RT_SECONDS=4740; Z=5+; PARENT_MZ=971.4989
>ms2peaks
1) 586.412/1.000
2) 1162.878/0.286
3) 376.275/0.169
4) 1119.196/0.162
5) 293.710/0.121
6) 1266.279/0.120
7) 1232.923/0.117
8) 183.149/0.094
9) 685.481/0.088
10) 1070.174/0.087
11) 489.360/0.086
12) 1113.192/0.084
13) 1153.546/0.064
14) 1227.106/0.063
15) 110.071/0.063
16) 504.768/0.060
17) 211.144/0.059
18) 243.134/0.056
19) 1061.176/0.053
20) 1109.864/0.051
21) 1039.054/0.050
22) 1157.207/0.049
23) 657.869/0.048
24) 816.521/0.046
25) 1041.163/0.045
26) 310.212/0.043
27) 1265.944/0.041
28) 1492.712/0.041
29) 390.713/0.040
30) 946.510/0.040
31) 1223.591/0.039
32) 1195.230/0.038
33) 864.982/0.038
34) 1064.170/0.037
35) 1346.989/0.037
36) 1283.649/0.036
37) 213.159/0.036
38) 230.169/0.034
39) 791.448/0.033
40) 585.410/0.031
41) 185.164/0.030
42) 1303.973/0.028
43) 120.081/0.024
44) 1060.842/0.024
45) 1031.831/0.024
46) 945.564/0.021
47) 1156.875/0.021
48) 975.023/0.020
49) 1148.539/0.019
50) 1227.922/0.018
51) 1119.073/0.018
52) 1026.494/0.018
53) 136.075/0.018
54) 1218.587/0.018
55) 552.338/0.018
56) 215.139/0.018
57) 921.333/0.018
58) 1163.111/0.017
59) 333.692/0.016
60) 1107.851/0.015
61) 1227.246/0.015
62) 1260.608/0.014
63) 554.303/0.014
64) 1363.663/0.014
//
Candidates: {"[TMT6plex]-LNQATVTSNRPGLFYGQC[Carbamidomethyl]SEIC[Carbamidomethyl]GSNHSFMPIVLEMVPLK[TMT6plex]": 0.99}
PTMs: a TMT 6/10/11-plex tag on the N-terminus, carbamidomethylation on C18, carbamidomethylation on C22 and a TMT 6/10/11-plex tag on K39
Calculated mass: 4852.4579 Da
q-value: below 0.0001
Order not shown by the fragments: L1-R10, P11-L13, S19-E20, G23-N25
Peak assignments:
ion	m/z
immonium H	110.071
immonium F	120.081
immonium Y	136.075
int PI-CO	183.149
int IV-CO	185.164
int PI	211.144
int IV	213.159
int EI-CO	215.139
cleaved tag	230.169
int EI	243.134
y3^2+	293.710
int PIV	310.212
y1	376.275
y2	489.360
int PIVLE	552.338
y3	586.412
b10^2+	657.869
y4	685.481
b13^2+	791.448
y5	816.521
b14^2+	864.982
y6	945.564
b15^2+	946.510
b16^2+	975.023
b17^2+	1039.054
b26^3+	1041.163
b27^3+	1070.174
b18^2+	1119.073
b28^3+	1119.196
b29^3+	1162.878
b30^3+	1195.230
b20-NH3^2+	1218.587
b20^2+	1227.106
b31^3+	1232.923
b32^3+	1265.944
b32^3+ isotope	1266.279
b21^2+	1283.649
b22^2+	1363.663
b25^2+	1492.712

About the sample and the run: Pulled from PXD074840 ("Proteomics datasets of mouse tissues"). The sample material stems from Mus musculus. Conditions of this sample: strain: C57BL/6N; sex: male and female mixed in TMT set. Enzyme used for proteolysis: trypsin. Recorded with HCD fragmentation (instrument: Orbitrap Exploris 240).